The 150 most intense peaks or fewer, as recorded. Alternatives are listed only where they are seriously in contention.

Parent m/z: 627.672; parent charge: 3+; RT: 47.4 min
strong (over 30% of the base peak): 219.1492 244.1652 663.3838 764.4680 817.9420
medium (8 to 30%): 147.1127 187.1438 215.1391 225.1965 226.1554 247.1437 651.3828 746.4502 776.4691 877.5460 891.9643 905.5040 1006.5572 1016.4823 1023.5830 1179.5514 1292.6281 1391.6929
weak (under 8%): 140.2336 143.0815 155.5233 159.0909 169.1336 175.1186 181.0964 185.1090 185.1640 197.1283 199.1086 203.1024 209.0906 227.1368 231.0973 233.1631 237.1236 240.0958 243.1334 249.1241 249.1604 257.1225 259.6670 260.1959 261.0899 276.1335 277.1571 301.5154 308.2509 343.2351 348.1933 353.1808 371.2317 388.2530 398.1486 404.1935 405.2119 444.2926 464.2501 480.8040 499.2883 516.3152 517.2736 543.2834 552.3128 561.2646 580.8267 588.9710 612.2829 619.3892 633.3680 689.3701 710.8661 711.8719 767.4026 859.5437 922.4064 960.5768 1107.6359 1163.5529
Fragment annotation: 147.1127 is y1, 219.1492 is a2, 226.1554 is y2-H2O, 227.1368 is y2-NH3, 244.1652 is y2, 247.1437 is b2, 343.2351 is y3, 348.1933 is b3, 398.1486 is internal-MEH, 405.2119 is internal-YLQ, 580.8267 is y9++, 619.3892 is y5, 710.8661 is y11++, 767.4026 is y12++, 817.9420 is y13++, 1006.5572 is y8-NH3, 1023.5830 is y8
Rank 1: VFTIMEHYLQYLVPK
ID confidence: 0.99
Modifications: none
Calculated monoisotopic mass: 1879.9906 Da
Intensity explained: 41%
Cleavages seen: 9 of 14
Likely also present: VLSHTLLITELFQQLK (3+, m/z 628.37): 260.1959 is y2, 388.2530 is y3, 516.3152 is y4, 651.3828 is b6, 663.3838 is y5, 764.4680 is b7, 776.4691 is y6, 877.5460 is b8, 905.5040 is y7, 1107.6359 is b10

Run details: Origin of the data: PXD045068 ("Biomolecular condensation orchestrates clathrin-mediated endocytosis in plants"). Origin (species): Arabidopsis thaliana. Recorded for this sample: strain: PSB-D; material: cell suspension culture. Proteins were cut into peptides with trypsin. MS instrument: Q Exactive.